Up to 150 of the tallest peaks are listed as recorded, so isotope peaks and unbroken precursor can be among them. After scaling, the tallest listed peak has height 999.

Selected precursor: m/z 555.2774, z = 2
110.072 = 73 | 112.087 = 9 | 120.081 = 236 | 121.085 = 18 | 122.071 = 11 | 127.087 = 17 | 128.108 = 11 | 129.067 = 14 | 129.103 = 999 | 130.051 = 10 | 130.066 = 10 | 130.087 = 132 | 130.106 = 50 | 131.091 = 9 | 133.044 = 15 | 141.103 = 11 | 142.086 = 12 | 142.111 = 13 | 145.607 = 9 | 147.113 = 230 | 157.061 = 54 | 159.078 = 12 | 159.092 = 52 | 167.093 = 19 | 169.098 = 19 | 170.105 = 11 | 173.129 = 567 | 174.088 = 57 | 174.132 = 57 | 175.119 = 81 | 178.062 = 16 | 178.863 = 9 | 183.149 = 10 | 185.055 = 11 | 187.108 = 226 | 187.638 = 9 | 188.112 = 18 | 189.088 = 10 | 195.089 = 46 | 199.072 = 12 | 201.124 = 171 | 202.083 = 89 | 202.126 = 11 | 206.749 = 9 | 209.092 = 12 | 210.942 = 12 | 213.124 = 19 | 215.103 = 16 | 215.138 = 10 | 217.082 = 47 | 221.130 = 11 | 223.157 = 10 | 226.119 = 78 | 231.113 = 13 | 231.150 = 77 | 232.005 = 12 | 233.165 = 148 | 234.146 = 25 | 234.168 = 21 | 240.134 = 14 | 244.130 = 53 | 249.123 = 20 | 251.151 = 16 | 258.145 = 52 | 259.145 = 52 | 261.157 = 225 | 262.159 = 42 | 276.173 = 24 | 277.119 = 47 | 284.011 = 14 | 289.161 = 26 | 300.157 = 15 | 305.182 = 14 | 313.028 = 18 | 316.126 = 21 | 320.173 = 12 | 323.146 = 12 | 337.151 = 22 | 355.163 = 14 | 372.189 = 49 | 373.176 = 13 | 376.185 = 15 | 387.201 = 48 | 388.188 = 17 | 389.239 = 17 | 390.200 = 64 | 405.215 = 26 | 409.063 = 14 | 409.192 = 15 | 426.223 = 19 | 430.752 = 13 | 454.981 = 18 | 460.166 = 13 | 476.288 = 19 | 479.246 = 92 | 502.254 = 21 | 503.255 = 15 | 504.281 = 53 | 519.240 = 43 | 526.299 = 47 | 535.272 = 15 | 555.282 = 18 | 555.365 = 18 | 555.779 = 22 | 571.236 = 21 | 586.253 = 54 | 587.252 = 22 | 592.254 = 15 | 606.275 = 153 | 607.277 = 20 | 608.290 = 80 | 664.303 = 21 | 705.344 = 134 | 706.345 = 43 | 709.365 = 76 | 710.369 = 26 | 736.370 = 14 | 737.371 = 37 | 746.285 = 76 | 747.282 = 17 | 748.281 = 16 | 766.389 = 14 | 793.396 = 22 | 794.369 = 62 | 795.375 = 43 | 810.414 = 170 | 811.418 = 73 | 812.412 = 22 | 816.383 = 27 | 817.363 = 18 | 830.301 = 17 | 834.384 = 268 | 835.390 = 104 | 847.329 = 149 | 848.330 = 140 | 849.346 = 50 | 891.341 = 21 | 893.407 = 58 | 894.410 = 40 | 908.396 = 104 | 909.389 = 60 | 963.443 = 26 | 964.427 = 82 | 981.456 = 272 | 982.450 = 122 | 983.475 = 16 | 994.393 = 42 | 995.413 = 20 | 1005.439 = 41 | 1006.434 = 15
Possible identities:
1. KFEVSEENK 0.99
Chemical formula: C48H76N12O18 | Calculated mass: 1108.5401 Da | Error: +0.2 ppm | Share of listed intensity explained: 43% | Cleavages seen: 8 of 8 | Precursor neutral mass: 1108.540 Da | Residues the ladder does not order: none
Fragment annotation: y1-H2O 129.103, y8 981.456, y7 834.384, imm F 120.081, y1 147.113, y2 261.157, y5 606.275, y6 705.344, y1-NH3 130.087, y7 iso1 835.390, y8-NH3 964.427, y3 390.200, y2-NH3 244.130, b4 504.281, b2-NH3 259.145, y3-H2O 372.189, b3-H2O 387.201, y4 519.240, y6 iso1 706.345, y2 iso1 262.159, y7-H2O 816.383, b8 963.443, b3 405.215, b2 276.173, precursor++ iso1 555.779, y5 iso1 607.277, a4 476.288, imm F iso1 121.085, precursor++ 555.282, y7-NH3 817.363, b3-NH3 388.188, int FEV 376.185, y3-NH3 373.176, int SEEN 460.166, y1-NH3 iso1 131.091
Further peaks fit a co-eluting peptide: LFTC(+57.02)C(+57.02)HNR, charge 2, m/z 554.25; its peaks: y1 175.119, y2 289.161, y3 426.223, y4 586.253, y5 746.285, y6 847.329

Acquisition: Taxon: Homo sapiens. Sample conditions: strain: HEK293T; material: cells; method: Q Exactive, data-dependent MS/MS. Enzyme used for proteolysis: trypsin. Note that fragmentation was by HCD.